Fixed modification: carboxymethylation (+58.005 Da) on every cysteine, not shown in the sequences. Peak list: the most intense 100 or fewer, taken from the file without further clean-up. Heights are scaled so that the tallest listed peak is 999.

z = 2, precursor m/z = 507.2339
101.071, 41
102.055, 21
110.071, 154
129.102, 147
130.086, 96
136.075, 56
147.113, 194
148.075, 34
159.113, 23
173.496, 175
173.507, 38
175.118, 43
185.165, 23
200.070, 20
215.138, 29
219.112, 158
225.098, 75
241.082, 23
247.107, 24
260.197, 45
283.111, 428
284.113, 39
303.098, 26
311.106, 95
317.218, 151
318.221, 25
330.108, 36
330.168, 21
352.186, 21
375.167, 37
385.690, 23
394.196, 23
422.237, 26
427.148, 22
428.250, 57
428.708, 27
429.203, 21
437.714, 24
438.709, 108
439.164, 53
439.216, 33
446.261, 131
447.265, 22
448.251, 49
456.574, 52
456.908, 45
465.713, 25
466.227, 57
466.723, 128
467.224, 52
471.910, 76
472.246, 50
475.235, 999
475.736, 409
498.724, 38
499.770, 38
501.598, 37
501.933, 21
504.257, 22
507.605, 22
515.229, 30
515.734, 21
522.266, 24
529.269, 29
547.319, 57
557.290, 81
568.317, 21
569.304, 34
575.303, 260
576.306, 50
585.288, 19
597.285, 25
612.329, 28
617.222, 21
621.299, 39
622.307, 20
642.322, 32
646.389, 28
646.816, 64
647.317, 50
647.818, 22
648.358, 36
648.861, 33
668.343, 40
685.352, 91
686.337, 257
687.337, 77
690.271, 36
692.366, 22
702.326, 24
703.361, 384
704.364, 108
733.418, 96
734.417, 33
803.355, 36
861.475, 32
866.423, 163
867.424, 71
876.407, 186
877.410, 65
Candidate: M(ox)YQEEGLK (very strong, 99%)
PTMs: oxidation on M1
Bonds covered: 7 of 7
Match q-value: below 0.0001
Observed mass: 1012.453 Da
Ion assignments: 101.071 -> imm(Q), 102.055 -> imm(E), 129.102 -> y1-18, 130.086 -> y1-17, 136.075 -> imm(Y), 147.113 -> y1, 247.107 -> b2-64, 260.197 -> y2, 283.111 -> a2, 284.113 -> a2 13C, 311.106 -> b2, 317.218 -> y3, 318.221 -> y3 13C, 352.186 -> y6(2+), 375.167 -> b3-64, 428.250 -> y4-18, 439.164 -> b3, 446.261 -> y4, 447.265 -> y4 13C, 475.235 -> precursor-64(2+), 475.736 -> precursor-64(2+) 13C, 498.724 -> precursor-17(2+), 557.290 -> y5-18, 575.303 -> y5, 576.306 -> y5 13C, 685.352 -> y6-18, 686.337 -> y6-17, 687.337 -> y6-17 13C, 690.271 -> b6-64, 703.361 -> y6, 704.364 -> y6 13C, 803.355 -> b7-64, 866.423 -> y7, 867.424 -> y7 13C

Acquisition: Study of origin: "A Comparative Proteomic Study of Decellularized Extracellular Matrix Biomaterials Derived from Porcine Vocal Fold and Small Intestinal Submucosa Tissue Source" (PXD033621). Source organism: Sus scrofa. Protease for the digest: trypsin. Source instrument: Orbitrap Fusion.